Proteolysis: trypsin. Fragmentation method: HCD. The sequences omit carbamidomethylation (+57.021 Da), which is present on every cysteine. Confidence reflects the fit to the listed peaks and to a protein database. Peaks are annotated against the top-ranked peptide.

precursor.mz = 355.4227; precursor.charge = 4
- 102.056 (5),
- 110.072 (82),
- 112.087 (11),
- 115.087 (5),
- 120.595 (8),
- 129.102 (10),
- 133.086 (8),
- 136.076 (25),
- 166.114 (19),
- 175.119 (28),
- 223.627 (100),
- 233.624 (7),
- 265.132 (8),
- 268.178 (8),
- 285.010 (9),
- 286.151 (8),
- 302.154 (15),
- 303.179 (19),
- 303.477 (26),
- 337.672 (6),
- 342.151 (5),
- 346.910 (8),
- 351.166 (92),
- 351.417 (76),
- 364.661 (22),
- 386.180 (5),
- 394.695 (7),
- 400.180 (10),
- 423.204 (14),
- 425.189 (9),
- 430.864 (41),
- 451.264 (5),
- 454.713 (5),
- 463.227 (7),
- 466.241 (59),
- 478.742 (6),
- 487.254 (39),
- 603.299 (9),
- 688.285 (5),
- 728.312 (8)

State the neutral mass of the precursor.
M = (m/z − 1.00728) × 4 = 1417.662 Da.

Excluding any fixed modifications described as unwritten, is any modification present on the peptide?
No, none to report.

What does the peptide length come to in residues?
Peptide length = 11 residues.

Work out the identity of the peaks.
175.119 [y1] | 303.179 [y2] | 466.241 [y3] | 233.624 [y3²⁺] | 603.299 [y4] | 302.154 [y4²⁺] | 337.672 [y5²⁺] | 394.695 [y6²⁺] | 423.204 [y7²⁺] | 430.864 [y10³⁺] | 286.151 [y2-NH3] | 386.180 [y6-NH3²⁺] | 268.178 [b2-NH3] | 728.312 [b6-NH3] | 364.661 [b6-NH3²⁺] | 400.180 [b7-NH3²⁺] | 351.166 [precursor-NH3⁴⁺] | 102.056 [immonium E] | 110.072 [immonium H] | 112.087 [immonium R-NH3] | 136.076 [immonium Y] | 351.417 [precursor-NH3⁴⁺+i]

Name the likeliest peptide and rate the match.
KRECGNAHYQR, probability 99%

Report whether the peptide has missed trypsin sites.
The enzyme failed to cut after K1 and R2, giving a count of 2.

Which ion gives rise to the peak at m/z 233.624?
The ion y3²⁺ accounts for m/z 233.624: the last 3 residues (YQR), charge 2+.

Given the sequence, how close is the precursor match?
The deviation from the calculated m/z of 355.4231 is -1.1 ppm.